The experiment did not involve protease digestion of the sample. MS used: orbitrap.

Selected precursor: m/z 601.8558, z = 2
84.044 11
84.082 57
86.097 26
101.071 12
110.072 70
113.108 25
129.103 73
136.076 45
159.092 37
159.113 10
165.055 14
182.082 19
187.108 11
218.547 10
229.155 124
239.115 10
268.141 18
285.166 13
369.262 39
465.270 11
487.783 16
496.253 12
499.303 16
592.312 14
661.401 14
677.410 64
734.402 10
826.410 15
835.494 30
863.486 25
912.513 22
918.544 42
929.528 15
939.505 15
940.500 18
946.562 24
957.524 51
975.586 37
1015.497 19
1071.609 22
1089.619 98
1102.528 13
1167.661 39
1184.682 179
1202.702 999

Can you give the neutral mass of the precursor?
The neutral mass is 1201.697 Da, from (m/z − 1.00728) × 2.

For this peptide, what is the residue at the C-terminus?
Leucine or isoleucine (L/I).

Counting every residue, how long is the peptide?
Peptide length = 9 residues.

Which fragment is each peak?
- imm. E-H2O, 84.044
- imm. K-NH3, 84.082
- imm. L/I, 86.097
- a1, 101.071
- imm. Y, 136.076
- y2, 229.155
- b2-NH3, 268.141
- b2, 285.166
- b7^2+, 487.783
- y5, 661.401
- y7, 918.544
- b7-NH3, 957.524
- b8, 1071.609
- parent, 1202.702

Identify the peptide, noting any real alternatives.
QRKERLYPL
Confidence: near certain

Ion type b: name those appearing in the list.
b2, b7 and b8.

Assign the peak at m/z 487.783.
The ion b7^2+ accounts for m/z 487.783: the first 7 residues (QRKERLY), charge 2+.

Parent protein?
Large ribosomal subunit protein uL29 (RPL35, P42766), residues 108 to 116.